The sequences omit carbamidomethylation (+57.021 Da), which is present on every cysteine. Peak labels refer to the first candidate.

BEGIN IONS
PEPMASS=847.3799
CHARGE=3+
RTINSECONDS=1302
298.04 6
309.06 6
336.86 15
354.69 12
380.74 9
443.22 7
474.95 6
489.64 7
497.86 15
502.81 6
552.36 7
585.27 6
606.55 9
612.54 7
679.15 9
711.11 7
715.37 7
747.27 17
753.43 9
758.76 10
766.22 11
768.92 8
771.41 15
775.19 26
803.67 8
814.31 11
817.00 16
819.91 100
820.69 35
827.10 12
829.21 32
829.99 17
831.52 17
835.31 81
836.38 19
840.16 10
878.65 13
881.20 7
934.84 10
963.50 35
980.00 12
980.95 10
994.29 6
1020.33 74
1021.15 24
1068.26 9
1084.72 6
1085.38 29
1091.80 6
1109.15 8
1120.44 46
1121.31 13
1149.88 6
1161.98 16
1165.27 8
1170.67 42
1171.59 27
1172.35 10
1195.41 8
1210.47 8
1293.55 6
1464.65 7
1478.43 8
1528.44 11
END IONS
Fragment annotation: b7++ = 336.86, y8++ = 497.86, y11++ = 679.15, y6-NH3+ or y20+++ = 747.27, y13++ = 771.41, b16++ = 831.52, y16++ = 934.84, y17++ = 963.50, b19-H2O++ = 980.00, y8+ = 994.29, y18++ = 1020.33, y19++ = 1085.38, y20++ = 1120.44, y21-H2O++ = 1161.98, y21++ = 1170.67, y10+ = 1210.47
Peptide matches: {"QATAENGDIVIAM[+15.9949]TDDDEATCKR": "99%"}
Formula: C100H166N30O43S2
Calculated monoisotopic mass: 2539.1166 Da
Precursor error: +0.5 ppm
Source protein: LexA repressor (lexA, A0A2T5IKB2)
Protein positions: 145-167
Taxon: Trichococcus patagoniensis
Neutral mass: 2539.118 Da
Order taken from the database: Q1-A2, D8-V10, I11-A12, T14-D15, D17-R23

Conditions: Taxonomy: Trichococcus patagoniensis. Recorded for this sample: strain: DSM 18806T; material: cells; treatment: growth at 30 °C; extract: French press lysate, in-gel tryptic digest; fraction: gel slice d. The protease used was trypsin. The measurements used LTQ Orbitrap as the mass spectrometer and CID for fragmentation. Fragment m/z values are accurate only to about 0.5.